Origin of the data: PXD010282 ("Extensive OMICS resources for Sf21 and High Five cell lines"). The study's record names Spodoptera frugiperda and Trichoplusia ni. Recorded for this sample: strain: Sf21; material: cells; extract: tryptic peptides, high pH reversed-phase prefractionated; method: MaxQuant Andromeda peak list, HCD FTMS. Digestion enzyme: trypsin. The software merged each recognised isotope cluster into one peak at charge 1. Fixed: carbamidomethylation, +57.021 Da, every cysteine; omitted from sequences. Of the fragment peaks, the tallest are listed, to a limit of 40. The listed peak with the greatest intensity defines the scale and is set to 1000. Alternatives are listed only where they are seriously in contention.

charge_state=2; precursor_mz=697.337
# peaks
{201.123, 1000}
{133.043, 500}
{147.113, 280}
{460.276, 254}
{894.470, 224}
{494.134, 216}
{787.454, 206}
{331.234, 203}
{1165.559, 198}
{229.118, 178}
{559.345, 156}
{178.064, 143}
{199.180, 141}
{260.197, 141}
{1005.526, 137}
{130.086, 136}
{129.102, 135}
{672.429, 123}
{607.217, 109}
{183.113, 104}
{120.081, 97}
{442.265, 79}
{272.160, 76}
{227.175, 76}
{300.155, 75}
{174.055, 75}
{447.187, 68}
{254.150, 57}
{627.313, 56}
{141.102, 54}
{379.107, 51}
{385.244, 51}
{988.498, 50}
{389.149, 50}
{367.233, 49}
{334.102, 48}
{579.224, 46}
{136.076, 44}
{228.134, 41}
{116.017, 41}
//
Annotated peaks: y1 +K (147.113), y2 +L (260.197), y3 +A (331.234), y4 +E (460.276), y5 +V (559.345), y6 +L (672.429), y7 +D (787.454), y8 +W[+31.9898] (1005.526), y9 +C (1165.559), b2 +DL (229.118), b3 +C (389.149), b4 +W[+31.9898] (607.217), y1-H2O (129.102), y1-NH3 (130.086), y4-H2O (442.265), y8-NH3 (988.498), a2 (201.123), a4 (579.224), internal-VEA (300.155), internal-W[+31.9898]D (334.102), internal-CW[+31.9898] (379.107), internal-W[+31.9898]DL (447.187), internal-CW[+31.9898]D (494.134), imm(C(cam)) (133.043)
Peptide call: DLCW[+31.9898]DLVEALK
Confidence in the match: good
PTMs: dioxidation on W4 | Elemental formula: C61H96N14O21S | Theoretical neutral mass: 1392.6595 Da | Explained intensity: 77% | Bond coverage: 9 of 10 | Neutral mass: 1392.659 Da | Residues the ladder does not order: D1-L2